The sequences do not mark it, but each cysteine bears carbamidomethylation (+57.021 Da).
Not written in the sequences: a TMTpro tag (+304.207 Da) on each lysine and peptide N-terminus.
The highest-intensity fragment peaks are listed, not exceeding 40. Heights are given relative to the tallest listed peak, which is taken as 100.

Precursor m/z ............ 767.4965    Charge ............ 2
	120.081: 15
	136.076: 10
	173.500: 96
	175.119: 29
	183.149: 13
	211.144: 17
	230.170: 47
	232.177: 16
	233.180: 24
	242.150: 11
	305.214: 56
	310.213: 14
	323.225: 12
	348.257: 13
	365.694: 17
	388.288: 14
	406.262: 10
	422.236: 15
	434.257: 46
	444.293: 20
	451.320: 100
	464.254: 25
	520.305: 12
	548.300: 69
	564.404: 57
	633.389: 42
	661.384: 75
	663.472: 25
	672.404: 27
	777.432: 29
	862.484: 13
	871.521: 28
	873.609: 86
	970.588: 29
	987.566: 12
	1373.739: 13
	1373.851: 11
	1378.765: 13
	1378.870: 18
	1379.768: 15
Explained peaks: 451.320: y1 +K, 564.404: y2 +L, 663.472: y3 +V, 873.609: y5 +PL, 434.257: b1 +E, 548.300: b2 +N, 661.384: b3 +L, 871.521: b5 +PL, 970.588: b6 +V, 406.262: a1, 520.305: a2, 633.389: a3, 183.149: int LP-CO, 211.144: int LP, 310.213: int PLV, 305.214: intact tag
Candidate: ENLPLVLK (confidence 0.99)
Modifications: only the fixed ones
Explained intensity: 57%
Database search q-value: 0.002
Protein match: ATP-binding cassette sub-family C member 5 (Abcc5, Q9QYM0)
Protein's organism: Rattus norvegicus
Order not shown by the fragments: P4-L5

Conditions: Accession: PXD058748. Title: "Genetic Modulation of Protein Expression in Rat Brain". This one is from Rattus norvegicus. Conditions of this sample: material: whole brain. The enzyme used for digestion was trypsin. MS instrument: Orbitrap Fusion | fragmentation: HCD.